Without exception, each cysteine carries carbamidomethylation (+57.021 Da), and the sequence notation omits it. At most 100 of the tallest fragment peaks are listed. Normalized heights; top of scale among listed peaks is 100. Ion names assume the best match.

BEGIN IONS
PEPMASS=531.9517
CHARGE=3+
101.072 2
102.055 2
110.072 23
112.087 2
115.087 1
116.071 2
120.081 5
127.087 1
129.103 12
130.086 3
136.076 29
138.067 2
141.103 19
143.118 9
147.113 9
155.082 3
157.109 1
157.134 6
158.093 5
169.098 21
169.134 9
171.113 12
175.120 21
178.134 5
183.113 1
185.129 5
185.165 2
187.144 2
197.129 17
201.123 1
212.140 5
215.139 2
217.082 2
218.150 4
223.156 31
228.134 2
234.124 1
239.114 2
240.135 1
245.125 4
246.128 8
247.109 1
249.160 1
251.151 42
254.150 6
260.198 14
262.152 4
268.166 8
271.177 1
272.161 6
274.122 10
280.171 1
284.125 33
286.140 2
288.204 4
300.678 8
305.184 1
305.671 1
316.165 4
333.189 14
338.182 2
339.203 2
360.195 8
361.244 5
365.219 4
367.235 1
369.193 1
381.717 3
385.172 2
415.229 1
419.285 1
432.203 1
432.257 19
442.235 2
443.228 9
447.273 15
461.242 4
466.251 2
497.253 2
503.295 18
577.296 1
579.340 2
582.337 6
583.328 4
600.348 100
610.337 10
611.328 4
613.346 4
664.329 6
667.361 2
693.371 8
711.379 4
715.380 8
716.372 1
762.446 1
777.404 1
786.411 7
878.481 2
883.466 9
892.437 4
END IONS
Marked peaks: 175.120: y1 +R; 262.152: y2 +S; 333.189: y3 +A; 432.257: y4 +V; 503.295: y5 +A; 600.348: y6 +P; 300.678: y6++; 715.380: y7 +D; 786.411: y8 +A; 883.466: y9 +P; 442.235: y9++; 251.151: b2 +HL; 447.273: b4 +PV; 610.337: b5 +Y; 305.671: b5++; 711.379: b6 +T; 157.109: y1-H2O; 158.093: y1-NH3; 245.125: y2-NH3; 316.165: y3-NH3; 415.229: y4-NH3; 582.337: y6-H2O; 693.371: b6-H2O; 223.156: a2; 141.103: PA-CO internal; 143.118: AV-CO internal; 169.098: PA internal; 169.134: PV-CO internal; 171.113: AV internal; 197.129: PV internal; 268.166: PAV internal; 284.125: PAD internal; 339.203: PAVA internal; 360.195: PVY internal; 385.172: TPAD internal; 461.242: PVYT internal; 110.072: immonium H; 112.087: immonium R-NH3; 136.076: immonium Y
Peptide: HLPVYTPADPAVASR (confident, 99%)
Modifications: none
Matched intensity: 72%
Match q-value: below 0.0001
Taxon: Neurospora crassa

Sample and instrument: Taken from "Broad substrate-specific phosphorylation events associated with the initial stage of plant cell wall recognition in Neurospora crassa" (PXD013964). Sample: Neurospora crassa. Sample conditions: strain: FGSC 2489; genotype: wild type; medium: Vogel's salts, pre-grown on 2% sucrose; treatment: cellobiose; dose: 0.5%; time: 2 minute. Digestion of the proteins employed trypsin. Measured on Q Exactive.